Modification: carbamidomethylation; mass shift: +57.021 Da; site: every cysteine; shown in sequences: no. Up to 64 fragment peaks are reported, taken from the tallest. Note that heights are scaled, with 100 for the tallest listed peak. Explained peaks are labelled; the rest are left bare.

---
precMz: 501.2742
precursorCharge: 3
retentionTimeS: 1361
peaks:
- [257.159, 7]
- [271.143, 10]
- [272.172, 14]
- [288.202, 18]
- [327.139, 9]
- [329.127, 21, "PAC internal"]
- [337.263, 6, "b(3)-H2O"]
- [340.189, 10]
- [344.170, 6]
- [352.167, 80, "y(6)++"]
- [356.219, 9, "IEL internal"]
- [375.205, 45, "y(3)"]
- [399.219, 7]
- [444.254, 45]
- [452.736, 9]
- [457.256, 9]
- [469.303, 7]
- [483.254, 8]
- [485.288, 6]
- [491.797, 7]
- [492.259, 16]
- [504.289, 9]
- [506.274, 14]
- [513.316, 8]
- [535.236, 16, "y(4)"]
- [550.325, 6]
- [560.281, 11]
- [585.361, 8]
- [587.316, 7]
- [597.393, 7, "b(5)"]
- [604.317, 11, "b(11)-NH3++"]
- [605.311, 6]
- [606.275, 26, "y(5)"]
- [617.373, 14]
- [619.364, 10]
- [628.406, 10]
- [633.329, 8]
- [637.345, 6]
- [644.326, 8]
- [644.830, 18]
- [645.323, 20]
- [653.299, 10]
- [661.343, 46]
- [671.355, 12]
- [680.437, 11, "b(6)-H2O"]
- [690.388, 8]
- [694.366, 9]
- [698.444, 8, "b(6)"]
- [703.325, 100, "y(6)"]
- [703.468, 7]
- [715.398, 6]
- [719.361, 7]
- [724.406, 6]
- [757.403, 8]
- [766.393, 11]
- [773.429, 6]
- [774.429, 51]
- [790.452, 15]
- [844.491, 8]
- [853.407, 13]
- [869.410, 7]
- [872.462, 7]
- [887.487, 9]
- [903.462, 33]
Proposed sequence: LKIELTTPACPMK, probability 99%
Calculated mass: 1500.8044 Da; Precursor error: -2.4 ppm; Backbone bonds with an ion: 6 of 12; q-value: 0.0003; Observed mass: 1500.801 Da; Stretches of unproven order: L1-L5, P11-K13

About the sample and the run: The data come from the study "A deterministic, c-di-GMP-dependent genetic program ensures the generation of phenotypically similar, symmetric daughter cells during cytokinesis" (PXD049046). The sample originates from Myxococcus xanthus. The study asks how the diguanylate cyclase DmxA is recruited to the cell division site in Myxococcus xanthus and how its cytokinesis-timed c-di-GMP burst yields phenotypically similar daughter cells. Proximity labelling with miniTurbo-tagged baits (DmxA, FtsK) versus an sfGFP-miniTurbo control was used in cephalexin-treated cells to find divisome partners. Experimental condition: material: cells; treatment: biotin 100 µM and cephalexin 35 µg/ml; time: 4 h; medium: 1% CTT liquid medium; extract: streptavidin enrichment of biotinylated proteins, on-bead tryptic digest. The peptides come from proteins digested with trypsin. Recorded with HCD fragmentation (instrument: Orbitrap Exploris 480).